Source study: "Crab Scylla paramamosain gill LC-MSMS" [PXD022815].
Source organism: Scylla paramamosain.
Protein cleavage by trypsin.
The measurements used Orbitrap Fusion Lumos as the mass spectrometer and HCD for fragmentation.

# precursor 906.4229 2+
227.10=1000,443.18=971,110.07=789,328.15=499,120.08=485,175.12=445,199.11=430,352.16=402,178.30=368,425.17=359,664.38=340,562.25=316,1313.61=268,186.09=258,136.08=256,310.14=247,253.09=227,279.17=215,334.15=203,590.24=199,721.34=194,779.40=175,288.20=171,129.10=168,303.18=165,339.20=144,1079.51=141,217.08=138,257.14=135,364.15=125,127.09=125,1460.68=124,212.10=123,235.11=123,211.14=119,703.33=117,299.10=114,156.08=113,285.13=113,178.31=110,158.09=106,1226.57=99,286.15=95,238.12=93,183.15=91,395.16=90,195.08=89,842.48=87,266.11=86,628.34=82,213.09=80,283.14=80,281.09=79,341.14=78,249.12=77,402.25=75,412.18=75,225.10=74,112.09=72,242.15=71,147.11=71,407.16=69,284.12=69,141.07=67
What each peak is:
mz,ion
175.12,y1+ +R
303.18,y2+ +Q
664.38,y5+ +TFL
779.40,y6+ +D
1079.51,y9+ +AND
1226.57,y10+ +F
1313.61,y11+ +S
1460.68,y12+ +F
352.16,b3+ +VDH
158.09,y1-NH3+
286.15,y2-NH3+
334.15,b3-H2O+
364.15,int(DTF)
110.07,H immonium
112.09,R-NH3 immonium
120.08,F immonium
Best match: VDHFSFANDDTFLQR (almost certain)
PTMs: none | Monoisotopic mass: 1810.8275 Da | Precursor error: +2.1 ppm | Explained intensity: 31% | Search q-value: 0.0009 | Stretches of unproven order: V1-H3, A7-D9, T11-L13